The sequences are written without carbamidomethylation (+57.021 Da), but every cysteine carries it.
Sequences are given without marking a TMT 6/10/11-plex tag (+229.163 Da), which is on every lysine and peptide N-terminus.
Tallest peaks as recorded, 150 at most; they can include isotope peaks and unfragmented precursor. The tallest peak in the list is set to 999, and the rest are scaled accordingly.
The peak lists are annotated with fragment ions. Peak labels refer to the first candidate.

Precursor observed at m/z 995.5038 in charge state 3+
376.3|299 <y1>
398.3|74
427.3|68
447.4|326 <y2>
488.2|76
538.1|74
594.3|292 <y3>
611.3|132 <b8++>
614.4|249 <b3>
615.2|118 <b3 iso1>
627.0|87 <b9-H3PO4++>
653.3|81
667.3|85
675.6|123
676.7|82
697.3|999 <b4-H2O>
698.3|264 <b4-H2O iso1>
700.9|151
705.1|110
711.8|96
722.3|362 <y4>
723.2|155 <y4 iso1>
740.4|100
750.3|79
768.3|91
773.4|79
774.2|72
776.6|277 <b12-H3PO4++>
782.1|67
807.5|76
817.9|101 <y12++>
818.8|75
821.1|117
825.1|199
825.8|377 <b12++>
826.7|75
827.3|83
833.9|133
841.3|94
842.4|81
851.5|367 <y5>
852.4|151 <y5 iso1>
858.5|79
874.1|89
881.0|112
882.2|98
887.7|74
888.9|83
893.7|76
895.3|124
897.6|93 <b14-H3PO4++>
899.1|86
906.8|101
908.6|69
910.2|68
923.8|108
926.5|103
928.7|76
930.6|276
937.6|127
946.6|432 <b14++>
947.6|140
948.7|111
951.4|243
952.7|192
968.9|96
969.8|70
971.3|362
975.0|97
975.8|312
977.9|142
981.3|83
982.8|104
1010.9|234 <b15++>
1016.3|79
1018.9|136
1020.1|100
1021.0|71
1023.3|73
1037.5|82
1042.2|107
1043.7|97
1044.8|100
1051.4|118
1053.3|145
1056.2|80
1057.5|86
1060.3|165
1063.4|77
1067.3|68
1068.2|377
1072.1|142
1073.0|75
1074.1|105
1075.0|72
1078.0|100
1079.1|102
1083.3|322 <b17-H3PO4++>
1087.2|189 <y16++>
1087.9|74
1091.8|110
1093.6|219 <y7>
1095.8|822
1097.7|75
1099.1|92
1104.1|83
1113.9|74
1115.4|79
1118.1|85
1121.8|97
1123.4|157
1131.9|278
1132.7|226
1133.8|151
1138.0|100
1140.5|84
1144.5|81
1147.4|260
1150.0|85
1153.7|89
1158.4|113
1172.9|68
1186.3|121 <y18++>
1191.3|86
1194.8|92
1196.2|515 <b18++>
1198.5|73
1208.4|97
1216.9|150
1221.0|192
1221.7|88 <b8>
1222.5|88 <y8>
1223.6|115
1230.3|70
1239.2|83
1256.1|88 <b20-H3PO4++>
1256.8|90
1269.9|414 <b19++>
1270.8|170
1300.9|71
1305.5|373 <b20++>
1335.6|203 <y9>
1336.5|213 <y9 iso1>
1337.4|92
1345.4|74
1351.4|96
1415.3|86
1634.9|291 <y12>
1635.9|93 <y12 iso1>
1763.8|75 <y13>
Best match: RIDTPS[Phospho]LEEPSDLEELEQFAK
Estimated probability: 0.60
Other candidates: RIDT[Phospho]PSLEEPSDLEELEQFAK (0.35)
Localization is not certain.
Protein: POU domain, class 2, transcription factor 1 (POU2F1, P14859)
Protein positions: 273-293
Protein's organism: Homo sapiens

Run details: The sample was taken from Homo sapiens. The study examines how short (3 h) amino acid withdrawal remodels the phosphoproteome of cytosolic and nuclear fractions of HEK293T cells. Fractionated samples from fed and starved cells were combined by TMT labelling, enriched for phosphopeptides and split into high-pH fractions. Sample conditions: strain: HEK293T; material: cells; extract: phosphopeptide enrichment (Fe-NTA); fraction: 5. Proteolysis was carried out with trypsin. MS instrument: Orbitrap Fusion Lumos | fragmentation: CID. Fragment masses are of low resolution, good to about 0.5 m/z.